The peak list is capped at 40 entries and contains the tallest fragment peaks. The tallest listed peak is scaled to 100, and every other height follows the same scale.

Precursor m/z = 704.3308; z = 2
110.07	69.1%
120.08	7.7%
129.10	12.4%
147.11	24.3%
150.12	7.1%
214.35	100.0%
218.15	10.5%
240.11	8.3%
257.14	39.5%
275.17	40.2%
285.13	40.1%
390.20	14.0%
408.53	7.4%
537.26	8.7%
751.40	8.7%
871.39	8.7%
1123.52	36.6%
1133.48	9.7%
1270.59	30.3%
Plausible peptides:
1. HFDEQTLFDGAK - near certain
Molecular formula: C63H90N16O21 | Bond coverage: 8 of 11 | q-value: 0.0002 | Protein: Glutamyl-tRNA(Gln) amidotransferase subunit A (gatA, B9L901) | Residues: 430-441 | Residues the ladder does not order: D3-Q5, T6-L7
Marked peaks: 110.07 = immonium H, 120.08 = immonium F, 129.10 = y1-H2O, 147.11 = y1, 218.15 = y2, 257.14 = a2, 275.17 = y3, 285.13 = b2, 390.20 = y4, 537.26 = y5, 751.40 = y7, 871.39 = b7, 1123.52 = y10, 1133.48 = b9, 1270.59 = y11

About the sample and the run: The sample was taken from Nautilia sp. PV-1. The study examines how hydrostatic pressure affects protein expression in a piezophilic, thermophilic, chemolithoautotrophic deep-sea vent bacterium. Cells were grown in a high-pressure continuous culture at high pressure (20 MPa) and low pressure, and in low-pressure batch culture, and compared by label-free spectral-counting proteomics with two biological and two technical replicates. Cells lysed in Laemmli buffer with sonication and urea, SDS-PAGE gel bands trypsin-digested, peptides desalted on a precolumn and separated on a 75 µm nano column; label-free spectral counting on Q Exactive HF with nanoelectrospray. The protease used was trypsin. The data come from Q Exactive HF.